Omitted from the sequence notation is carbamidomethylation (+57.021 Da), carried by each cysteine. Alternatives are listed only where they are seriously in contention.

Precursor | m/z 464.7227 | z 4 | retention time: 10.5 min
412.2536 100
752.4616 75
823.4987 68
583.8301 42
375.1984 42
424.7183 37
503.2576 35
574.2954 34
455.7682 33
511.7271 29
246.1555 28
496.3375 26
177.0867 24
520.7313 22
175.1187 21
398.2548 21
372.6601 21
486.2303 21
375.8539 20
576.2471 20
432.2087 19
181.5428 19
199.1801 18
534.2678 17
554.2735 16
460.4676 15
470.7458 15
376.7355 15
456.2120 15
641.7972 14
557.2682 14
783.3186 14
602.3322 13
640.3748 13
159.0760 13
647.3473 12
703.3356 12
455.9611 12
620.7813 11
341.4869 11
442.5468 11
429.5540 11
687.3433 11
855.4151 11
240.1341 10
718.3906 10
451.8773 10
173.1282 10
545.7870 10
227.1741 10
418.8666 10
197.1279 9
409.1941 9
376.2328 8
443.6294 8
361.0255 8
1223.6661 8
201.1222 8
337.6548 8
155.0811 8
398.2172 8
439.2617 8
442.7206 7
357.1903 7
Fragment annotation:
175.1187  y1
246.1555  y2
375.1984  y3
503.2576  y4
574.2954  y5
703.3356  y6
409.1941  b3
783.3186  b6
456.2120  b7++
520.7313  b8++
641.7972  b10++
451.8773  b11+++
357.1903  y3-H2O
486.2303  y4-NH3
557.2682  y5-NH3
511.7271  b8-H2O++
460.4676  precursor-NH3++++
Proposed peptides:
* HRDMNEKELEAQEAR	99%
Mods: none
Chemical formula: C74H122N26O28S
Calculated mass: 1854.8643 Da
Error: -1.4 ppm
Bond coverage: 10 of 14
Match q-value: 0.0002
Organism: Homo sapiens
Order not shown by the fragments: H1-D3, M4-E6

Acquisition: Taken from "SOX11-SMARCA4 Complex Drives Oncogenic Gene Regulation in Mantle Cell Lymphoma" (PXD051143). Taxonomy: Homo sapiens. Experimental condition: strain: JVM2; material: nuclear protein extract; genotype: BioID2-SOX11 fusion; treatment: doxycycline 0.1 ug/mL and biotin 50 uM; time: 24 h; extract: streptavidin pull-down of biotinylated proteins. Digestion of the proteins employed trypsin. Spectra were recorded on Orbitrap Fusion Lumos using HCD fragmentation.